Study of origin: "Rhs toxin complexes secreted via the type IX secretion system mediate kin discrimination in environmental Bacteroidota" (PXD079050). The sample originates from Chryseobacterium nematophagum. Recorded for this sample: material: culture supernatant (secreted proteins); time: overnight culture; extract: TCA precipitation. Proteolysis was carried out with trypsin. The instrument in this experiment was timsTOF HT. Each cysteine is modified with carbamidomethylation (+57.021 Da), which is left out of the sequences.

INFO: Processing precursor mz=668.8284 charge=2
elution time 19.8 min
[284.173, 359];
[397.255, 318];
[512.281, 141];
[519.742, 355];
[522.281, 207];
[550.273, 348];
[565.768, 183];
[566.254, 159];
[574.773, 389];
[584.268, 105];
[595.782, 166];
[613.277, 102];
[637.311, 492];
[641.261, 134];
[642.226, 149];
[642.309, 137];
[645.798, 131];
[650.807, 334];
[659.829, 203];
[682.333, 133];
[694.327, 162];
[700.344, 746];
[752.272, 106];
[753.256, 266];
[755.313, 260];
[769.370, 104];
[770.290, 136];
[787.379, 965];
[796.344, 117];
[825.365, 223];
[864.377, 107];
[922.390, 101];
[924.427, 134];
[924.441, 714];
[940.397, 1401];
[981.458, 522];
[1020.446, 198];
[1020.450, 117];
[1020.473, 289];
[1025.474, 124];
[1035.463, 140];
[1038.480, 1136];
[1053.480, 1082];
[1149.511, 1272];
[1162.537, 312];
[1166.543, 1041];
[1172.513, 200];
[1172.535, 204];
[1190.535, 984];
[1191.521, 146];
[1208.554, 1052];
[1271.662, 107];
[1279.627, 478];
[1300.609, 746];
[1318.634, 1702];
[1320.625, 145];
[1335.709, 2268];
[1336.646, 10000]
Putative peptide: GLQGGHSGMDIHK
Est. probability: 0.99
Alternative assignments: n/a
PTMs: none | Molecular formula: C55H89N19O18S | Backbone bonds with an ion: 12 of 12 | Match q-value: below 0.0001
Matched peaks:
[284.173, 359] = y2;
[397.255, 318] = y3;
[512.281, 141] = y4;
[519.742, 355] = y10^2;
[522.281, 207] = a6;
[550.273, 348] = b6;
[565.768, 183] = unassigned;
[566.254, 159] = unassigned;
[574.773, 389] = y11-H2O^2;
[584.268, 105] = unassigned;
[595.782, 166] = b12^2;
[613.277, 102] = unassigned;
[637.311, 492] = b7;
[641.261, 134] = unassigned;
[642.226, 149] = unassigned;
[642.309, 137] = unassigned;
[645.798, 131] = unassigned;
[650.807, 334] = unassigned;
[659.829, 203] = precursor-H2O^2;
[682.333, 133] = y6-H2O;
[694.327, 162] = b8;
[700.344, 746] = y6;
[752.272, 106] = unassigned;
[753.256, 266] = unassigned;
[755.313, 260] = unassigned;
[769.370, 104] = y7-H2O;
[770.290, 136] = unassigned;
[787.379, 965] = y7;
[796.344, 117] = unassigned;
[825.365, 223] = b9;
[864.377, 107] = unassigned;
[922.390, 101] = b10-H2O;
[924.427, 134] = unassigned;
[924.441, 714] = y8;
[940.397, 1401] = b10;
[981.458, 522] = y9;
[1020.446, 198] = unassigned;
[1020.450, 117] = unassigned;
[1020.473, 289] = y10-H2O;
[1025.474, 124] = unassigned;
[1035.463, 140] = b11-H2O;
[1038.480, 1136] = y10;
[1053.480, 1082] = b11;
[1149.511, 1272] = y11-NH3;
[1162.537, 312] = a12;
[1166.543, 1041] = y11;
[1172.513, 200] = unassigned;
[1172.535, 204] = b12-H2O;
[1190.535, 984] = b12;
[1191.521, 146] = unassigned;
[1208.554, 1052] = unassigned;
[1271.662, 107] = unassigned;
[1279.627, 478] = y12;
[1300.609, 746] = unassigned;
[1318.634, 1702] = unassigned;
[1320.625, 145] = unassigned;
[1335.709, 2268] = unassigned;
[1336.646, 10000] = precursor